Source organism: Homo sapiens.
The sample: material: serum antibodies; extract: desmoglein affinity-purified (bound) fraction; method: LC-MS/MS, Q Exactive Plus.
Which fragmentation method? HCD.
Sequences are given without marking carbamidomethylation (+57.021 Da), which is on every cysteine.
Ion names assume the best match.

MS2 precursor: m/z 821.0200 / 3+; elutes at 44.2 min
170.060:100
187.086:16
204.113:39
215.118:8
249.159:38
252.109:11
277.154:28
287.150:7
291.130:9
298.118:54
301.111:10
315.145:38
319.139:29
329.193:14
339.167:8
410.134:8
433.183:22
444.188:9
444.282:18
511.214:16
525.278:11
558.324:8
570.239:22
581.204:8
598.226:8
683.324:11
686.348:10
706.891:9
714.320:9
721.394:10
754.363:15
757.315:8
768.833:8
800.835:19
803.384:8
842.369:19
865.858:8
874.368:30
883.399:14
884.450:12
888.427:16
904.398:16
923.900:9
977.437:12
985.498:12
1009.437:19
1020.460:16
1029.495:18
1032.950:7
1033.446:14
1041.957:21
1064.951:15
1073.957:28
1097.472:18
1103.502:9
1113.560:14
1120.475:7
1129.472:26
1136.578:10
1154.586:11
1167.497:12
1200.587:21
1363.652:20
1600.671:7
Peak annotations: b2-NH3 298.118 | b2 315.145 | y14 2+ 874.368 | y2 319.139 | y18 2+ 1073.957 | y19-NH3 2+ 1129.472 | y3 433.183 | y4 570.239 | y18-CH4SO 2+ 1041.957 | y17 2+ 1009.437 | y14-CH4SO 2+ 842.369 | y13 2+ 800.835 | y8 1020.460 | y6 754.363 | y18-H2O 2+ 1064.951 | y7 883.399 | y17-CH4SO 2+ 977.437 | y9 1167.497 | y5 683.324 | HN internal 252.109 | EGN internal 301.111 | y15 2+ 923.900 | b3 444.188 | b6 714.320 | y9-CH4SO 1103.502 | y13-CH4SO 2+ 768.833 | b5-NH3 598.226 | y12 2+ 757.315 | y14-NH3 2+ 865.858 | a2 287.150 | y13 1600.671
Proposed sequence: WQEGNVFSCSVM[+15.9949]HEALHNHY [secure]
Molecular formula: C107H149N31O33S2; Monoisotopic mass: 2460.0375 Da; Explained intensity: 48%; Bonds covered: 14 of 19; Organism: Homo sapiens; Order not fixed by the main ion series: W1-Q2, G4-N5, C9-V11, H19-Y20